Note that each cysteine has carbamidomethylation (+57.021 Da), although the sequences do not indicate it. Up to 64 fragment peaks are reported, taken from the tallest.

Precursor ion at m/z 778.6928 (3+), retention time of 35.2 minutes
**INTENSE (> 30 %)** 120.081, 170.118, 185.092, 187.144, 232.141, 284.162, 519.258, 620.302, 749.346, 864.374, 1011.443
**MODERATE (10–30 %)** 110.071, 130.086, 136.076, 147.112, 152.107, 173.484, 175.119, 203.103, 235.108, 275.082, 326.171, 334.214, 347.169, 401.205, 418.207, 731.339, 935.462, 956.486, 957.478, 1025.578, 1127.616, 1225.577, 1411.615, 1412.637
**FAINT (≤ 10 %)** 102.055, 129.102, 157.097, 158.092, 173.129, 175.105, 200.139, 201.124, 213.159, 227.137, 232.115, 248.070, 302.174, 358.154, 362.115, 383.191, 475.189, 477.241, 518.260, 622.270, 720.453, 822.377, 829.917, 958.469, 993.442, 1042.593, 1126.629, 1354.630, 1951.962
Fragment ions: 102.055 immonium E, 120.081 immonium F, 158.092 y1-NH3, 173.129 int(TV-CO), 175.105 a2, 175.119 y1, 185.092 b2-H2O, 201.124 int(TV), 203.103 b2, 232.141 y2, 235.108 int(FS), 248.070 int(SC), 275.082 int(CN), 284.162 b3-H2O, 302.174 b3, 347.169 y3, 362.115 int(SCN), 401.205 int(GEK(hib)), 418.207 y4, 477.241 int(K(hib)FD), 518.260 b5-H2O, 519.258 y5, 620.302 y6, 731.339 y7-H2O, 749.346 y7, 864.374 y8, 993.442 y9-H2O, 1011.443 y9, 1225.577 y10, 1354.630 y11
Likeliest peptide: TTVFSCNLGEK(hib)FDETTADGR (good, 90%)
PTMs: hydroxyisobutyrylation on K11
Mass error: +3.6 ppm
Share of listed intensity explained: 61%
Bonds covered: 13 of 19
Taxon: Mus musculus
Neutral mass: 2333.057 Da

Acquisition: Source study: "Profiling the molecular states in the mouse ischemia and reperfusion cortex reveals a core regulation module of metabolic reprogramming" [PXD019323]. Species sampled: Mus musculus. For digestion, trypsin was used. Fragment spectra were generated by HCD and measured on Q Exactive Plus.